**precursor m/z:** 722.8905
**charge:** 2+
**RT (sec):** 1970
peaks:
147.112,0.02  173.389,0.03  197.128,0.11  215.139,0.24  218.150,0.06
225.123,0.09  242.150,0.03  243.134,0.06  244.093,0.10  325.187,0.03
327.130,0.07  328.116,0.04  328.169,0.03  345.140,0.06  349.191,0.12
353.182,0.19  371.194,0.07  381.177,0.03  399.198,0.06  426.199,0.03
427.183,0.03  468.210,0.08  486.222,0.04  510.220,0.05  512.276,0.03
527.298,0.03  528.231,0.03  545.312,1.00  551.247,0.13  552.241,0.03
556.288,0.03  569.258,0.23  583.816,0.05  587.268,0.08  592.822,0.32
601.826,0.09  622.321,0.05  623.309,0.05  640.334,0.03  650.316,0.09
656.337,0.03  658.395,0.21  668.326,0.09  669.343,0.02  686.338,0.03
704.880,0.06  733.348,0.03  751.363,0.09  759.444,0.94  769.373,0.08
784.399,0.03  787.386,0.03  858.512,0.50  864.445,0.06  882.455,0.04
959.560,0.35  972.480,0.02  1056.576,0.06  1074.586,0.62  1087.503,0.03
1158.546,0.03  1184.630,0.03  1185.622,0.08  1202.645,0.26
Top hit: EIQDTVTIPVMAK (99%)
Modifications: none; Formula: C63H109N15O21S; Mass error: +1.5 ppm; Intensity explained: 84%; Protein match: Pyridoxal 5'-phosphate synthase subunit PdxS (pdxS, A0A0D8FYU8); Measured neutral mass: 1443.766 Da
Marked peaks: 147.11 (y1), 218.15 (y2), 349.19 (y3), 545.31 (y5), 658.40 (y6), 759.44 (y7), 858.51 (y8), 959.56 (y9), 1074.59 (y10), 1202.65 (y11), 601.83 (y11 2+), 243.13 (b2), 371.19 (b3), 486.22 (b4), 587.27 (b5), 686.34 (b6), 787.39 (b7), 1056.58 (y10-H2O), 1184.63 (y11-H2O), 1185.62 (y11-NH3), 592.82 (y11-H2O 2+), 225.12 (b2-H2O), 353.18 (b3-H2O), 468.21 (b4-H2O), 569.26 (b5-H2O), 668.33 (b6-H2O), 769.37 (b7-H2O), 882.46 (b8-H2O), 215.14 (a2), 197.13 (internal-PV), 242.15 (internal-IQ), 244.09 (internal-QD), 327.13 (internal-QDT-H2O), 328.17 (internal-PVM), 345.14 (internal-QDT)
Probably mixed in: EAPAISKDPVADSTDLYAFR, charge 3, m/z 722.70; its peaks: 556.29 (y4), 784.40 (y6), 972.48 (y8), 1087.50 (y9), 1158.55 (y10)

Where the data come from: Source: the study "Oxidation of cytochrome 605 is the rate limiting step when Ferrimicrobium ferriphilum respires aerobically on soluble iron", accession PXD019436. Origin (species): Ferrimicrobium acidiphilum DSM 19497. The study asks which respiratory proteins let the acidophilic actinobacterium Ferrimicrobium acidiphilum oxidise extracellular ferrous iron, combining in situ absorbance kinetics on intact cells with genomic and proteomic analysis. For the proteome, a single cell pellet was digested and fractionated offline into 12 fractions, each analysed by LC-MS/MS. The sample: run type: fraction series; strain: DSM 19497; material: cells; fraction: basic reverse phase fraction 08. The digest was prepared with trypsin. The spectra come from Orbitrap Fusion, and fragmentation was by HCD.